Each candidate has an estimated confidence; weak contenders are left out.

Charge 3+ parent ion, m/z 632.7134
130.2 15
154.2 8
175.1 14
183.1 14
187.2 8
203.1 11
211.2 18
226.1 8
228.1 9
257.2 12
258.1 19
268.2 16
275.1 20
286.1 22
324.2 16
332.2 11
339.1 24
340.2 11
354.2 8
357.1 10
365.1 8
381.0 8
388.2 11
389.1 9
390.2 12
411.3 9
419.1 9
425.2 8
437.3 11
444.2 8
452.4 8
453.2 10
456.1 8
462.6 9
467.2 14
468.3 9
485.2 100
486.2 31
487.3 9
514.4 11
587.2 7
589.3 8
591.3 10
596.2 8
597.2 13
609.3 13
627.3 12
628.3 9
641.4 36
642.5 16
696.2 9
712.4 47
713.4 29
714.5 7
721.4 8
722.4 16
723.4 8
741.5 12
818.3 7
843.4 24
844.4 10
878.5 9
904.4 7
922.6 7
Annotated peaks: 175.1 is a2, 203.1 is b2, 257.2 is y2-H2O, 258.1 is y2-NH3, 275.1 is y2, 286.1 is b3-H2O, 388.2 is y3, 467.2 is y4-H2O, 485.2 is y4, 486.2 is y4 isotope, 609.3 is b6-H2O, 627.3 is b6, 641.4 is y6, 642.5 is y6 isotope, 712.4 is y7, 722.4 is b7-H2O, 723.4 is b7-H2O isotope, 843.4 is y8, 844.4 is y8 isotope, 922.6 is b9-H2O
Sequence: TTTLPLLISIMAGVPLQK
ID confidence: almost certain, 99%
PTMs: none
Monoisotopic mass: 1895.1166 Da
Precursor error: +1.0 ppm
Explained intensity: 49%
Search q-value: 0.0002
Measured neutral mass: 1895.118 Da

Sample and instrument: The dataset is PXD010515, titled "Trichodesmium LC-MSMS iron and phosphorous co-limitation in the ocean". Sample species: Trichodesmium erythraeum IMS101. Experimental condition: strain: IMS101. Proteolysis: trypsin. Measurements were performed with Orbitrap Fusion as the instrument. Fragment tolerance: 0.5 m/z.